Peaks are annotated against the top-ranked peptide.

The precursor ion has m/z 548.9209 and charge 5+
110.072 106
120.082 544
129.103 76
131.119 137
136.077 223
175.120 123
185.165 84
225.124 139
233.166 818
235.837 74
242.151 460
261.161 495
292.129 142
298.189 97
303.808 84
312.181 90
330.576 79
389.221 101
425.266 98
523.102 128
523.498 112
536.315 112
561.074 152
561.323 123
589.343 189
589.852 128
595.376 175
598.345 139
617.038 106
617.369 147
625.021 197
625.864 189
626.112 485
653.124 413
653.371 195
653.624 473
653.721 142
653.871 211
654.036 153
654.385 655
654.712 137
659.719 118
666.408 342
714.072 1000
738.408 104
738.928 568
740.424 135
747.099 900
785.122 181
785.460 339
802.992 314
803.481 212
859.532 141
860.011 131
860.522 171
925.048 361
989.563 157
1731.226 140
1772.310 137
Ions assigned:
y(1) +R 175.12
y(2) +H 312.18
y(3) +I 425.27
y(5) +GI 595.38
y(5)²⁺ 298.19
y(6) +A 666.41
y(13)²⁺ 738.93
y(14)²⁺ +K 802.99
y(15)²⁺ +L 859.53
y(16)²⁺ +M 925.05
y(16)³⁺ 617.04
y(17)³⁺ +Q 659.72
y(18)³⁺ +Y 714.07
y(19)³⁺ +V 747.10
b(2) +IQ 242.15
b(3) +F 389.22
y(4)-NH3²⁺ 261.16
b(2)-NH3 225.12
int(YQ) 292.13
immonium H 110.07
immonium F 120.08
immonium Y 136.08
y(16)³⁺ 13C 617.37
Call: IQFLVYQMLKGLRYIHAAGIIHR - 99%
Mods: none | Formula: C129H206N36O28S | Theoretical neutral mass: 2739.5523 Da | Backbone bonds with an ion: 14 of 22 | Protein's organism: Homo sapiens

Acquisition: The sample under study is from Homo sapiens. Enzyme: trypsin. Method used for fragmentation: HCD.